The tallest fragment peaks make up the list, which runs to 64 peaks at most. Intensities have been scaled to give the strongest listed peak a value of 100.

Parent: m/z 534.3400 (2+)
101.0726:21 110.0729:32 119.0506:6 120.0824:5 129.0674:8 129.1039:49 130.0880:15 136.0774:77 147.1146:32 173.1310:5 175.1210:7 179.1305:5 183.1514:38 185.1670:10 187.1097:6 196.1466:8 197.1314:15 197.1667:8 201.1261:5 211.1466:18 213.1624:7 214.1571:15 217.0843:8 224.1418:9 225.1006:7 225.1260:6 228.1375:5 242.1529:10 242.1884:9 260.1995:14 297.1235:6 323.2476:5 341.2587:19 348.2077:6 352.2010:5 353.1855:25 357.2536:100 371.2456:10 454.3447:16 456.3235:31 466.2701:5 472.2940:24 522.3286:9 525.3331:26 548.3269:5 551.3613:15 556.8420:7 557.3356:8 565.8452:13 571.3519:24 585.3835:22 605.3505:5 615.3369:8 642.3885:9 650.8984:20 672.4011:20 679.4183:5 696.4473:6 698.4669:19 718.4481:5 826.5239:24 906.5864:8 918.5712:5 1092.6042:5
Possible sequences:
* QLQLITPVR [0.99]
Formula: C48H86N14O13
Calculated monoisotopic mass: 1066.6499 Da
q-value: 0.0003
Measured neutral mass: 1066.665 Da
Peaks accounted for:
101.0726 21 a1
110.0729 32 n/a
119.0506 6 n/a
120.0824 5 n/a
129.0674 8 n/a
129.1039 49 n/a
130.0880 15 n/a
136.0774 77 n/a
147.1146 32 n/a
173.1310 5 n/a
175.1210 7 y1
179.1305 5 n/a
183.1514 38 n/a
185.1670 10 n/a
187.1097 6 n/a
196.1466 8 n/a
197.1314 15 n/a
197.1667 8 n/a
201.1261 5 n/a
211.1466 18 n/a
213.1624 7 n/a
214.1571 15 a2
217.0843 8 n/a
224.1418 9 b2-H2O
225.1006 7 n/a
225.1260 6 b2-NH3
228.1375 5 y4-NH3 2+
242.1529 10 b2
242.1884 9 n/a
260.1995 14 n/a
297.1235 6 n/a
323.2476 5 n/a
341.2587 19 n/a
348.2077 6 n/a
352.2010 5 b3-H2O
353.1855 25 b3-NH3
357.2536 100 n/a
371.2456 10 y3
454.3447 16 n/a
456.3235 31 n/a
466.2701 5 b4-NH3
472.2940 24 y4
522.3286 9 n/a
525.3331 26 p-H2O 2+
548.3269 5 n/a
551.3613 15 n/a
556.8420 7 n/a
557.3356 8 n/a
565.8452 13 n/a
571.3519 24 n/a
585.3835 22 y5
605.3505 5 n/a
615.3369 8 n/a
642.3885 9 n/a
650.8984 20 n/a
672.4011 20 n/a
679.4183 5 b6-H2O
696.4473 6 n/a
698.4669 19 y6
718.4481 5 n/a
826.5239 24 y7
906.5864 8 n/a
918.5712 5 n/a
1092.6042 5 n/a
Probable co-eluting peptide: KLVLNQPIHSLGYTDVPLK, 4+, precursor 534.57. Ions: y1 147.1146, b2 242.1884, y2 260.1995, b3 341.2587, y3 357.2536, b4 454.3447, y4 456.3235, y5 571.3519, y6 672.4011, b6 696.4473, b8 906.5864, y10 1092.6042

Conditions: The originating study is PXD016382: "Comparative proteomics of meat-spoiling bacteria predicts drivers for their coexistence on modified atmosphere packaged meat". The digestion used trypsin. Peptides were fragmented with HCD and the spectra were recorded on Q Exactive HF-X.